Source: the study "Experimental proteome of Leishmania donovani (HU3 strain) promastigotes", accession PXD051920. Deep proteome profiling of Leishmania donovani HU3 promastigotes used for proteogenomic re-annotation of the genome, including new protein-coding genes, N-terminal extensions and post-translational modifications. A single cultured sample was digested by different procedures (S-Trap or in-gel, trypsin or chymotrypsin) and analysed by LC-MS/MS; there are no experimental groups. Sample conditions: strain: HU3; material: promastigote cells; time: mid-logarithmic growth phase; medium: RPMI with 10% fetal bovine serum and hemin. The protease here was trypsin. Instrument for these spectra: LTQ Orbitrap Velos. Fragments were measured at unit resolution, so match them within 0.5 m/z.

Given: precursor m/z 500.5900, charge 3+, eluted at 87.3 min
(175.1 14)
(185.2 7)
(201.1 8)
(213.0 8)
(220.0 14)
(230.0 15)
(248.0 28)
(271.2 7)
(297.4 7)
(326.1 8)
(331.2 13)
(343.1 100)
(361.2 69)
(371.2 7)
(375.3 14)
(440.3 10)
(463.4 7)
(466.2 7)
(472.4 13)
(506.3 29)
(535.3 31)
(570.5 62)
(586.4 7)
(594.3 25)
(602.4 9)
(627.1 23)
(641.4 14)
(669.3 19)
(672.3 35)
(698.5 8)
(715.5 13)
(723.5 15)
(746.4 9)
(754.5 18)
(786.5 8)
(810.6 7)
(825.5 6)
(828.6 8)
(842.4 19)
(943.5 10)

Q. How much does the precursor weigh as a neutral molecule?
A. It is 1498.748 Da, since (m/z − 1.00728) × 3 gives that value.

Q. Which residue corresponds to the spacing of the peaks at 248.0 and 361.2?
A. Spacing 113.2 -> leucine or isoleucine (L/I), residue mass 113.1.

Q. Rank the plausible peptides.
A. C(cam)SLPVTGLHC(cam)VTR
Probability correct: 0.99

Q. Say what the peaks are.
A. 175.1: y1; 220.0: a2; 248.0: b2; 343.1: b3-H2O; 361.2: b3; 375.3: y3; 463.4: y8-H2O++; 472.4: y8++; 535.3: y4; 570.5: y10++; 627.1: y11++; 672.3: y5; 810.6: b8-H2O; 842.4: y7; 943.5: y8